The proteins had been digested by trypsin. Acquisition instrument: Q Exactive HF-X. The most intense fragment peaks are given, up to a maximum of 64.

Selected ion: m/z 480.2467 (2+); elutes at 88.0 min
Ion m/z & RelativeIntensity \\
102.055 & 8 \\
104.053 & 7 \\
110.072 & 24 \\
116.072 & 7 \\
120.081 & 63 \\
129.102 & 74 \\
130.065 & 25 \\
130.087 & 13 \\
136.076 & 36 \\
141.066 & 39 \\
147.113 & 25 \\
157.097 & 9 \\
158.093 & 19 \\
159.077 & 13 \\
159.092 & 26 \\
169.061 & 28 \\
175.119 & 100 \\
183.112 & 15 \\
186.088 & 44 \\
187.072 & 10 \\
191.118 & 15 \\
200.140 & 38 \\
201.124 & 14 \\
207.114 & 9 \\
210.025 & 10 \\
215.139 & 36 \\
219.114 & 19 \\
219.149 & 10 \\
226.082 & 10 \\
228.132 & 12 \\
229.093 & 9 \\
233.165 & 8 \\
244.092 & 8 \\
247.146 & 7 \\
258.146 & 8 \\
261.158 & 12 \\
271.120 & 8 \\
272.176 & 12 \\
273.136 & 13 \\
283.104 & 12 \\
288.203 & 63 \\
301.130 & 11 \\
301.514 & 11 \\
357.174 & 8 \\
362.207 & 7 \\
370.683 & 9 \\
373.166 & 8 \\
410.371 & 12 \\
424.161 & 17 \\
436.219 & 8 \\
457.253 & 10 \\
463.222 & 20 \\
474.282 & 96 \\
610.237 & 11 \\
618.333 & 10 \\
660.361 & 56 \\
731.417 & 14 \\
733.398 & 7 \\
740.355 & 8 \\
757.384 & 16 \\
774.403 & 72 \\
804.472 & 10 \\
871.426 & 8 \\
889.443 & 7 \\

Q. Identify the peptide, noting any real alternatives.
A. ANNWWLR
ID confidence: very strong

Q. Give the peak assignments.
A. 158.093 a2, 159.092 imm(W), 169.061 b2-NH3, 175.119 y1, 186.088 b2, 229.093 internal NN, 273.136 internal NW-CO, 283.104 b3-NH3, 288.203 y2, 301.130 internal NW, 373.166 internal WW, 436.219 y6-NH3^2, 457.253 y3-NH3, 474.282 y3, 660.361 y4, 757.384 y5-NH3, 774.403 y5, 871.426 y6-NH3

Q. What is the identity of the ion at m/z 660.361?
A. Identity of m/z 660.361: y4 - the last 4 residues (WWLR), charge 1+.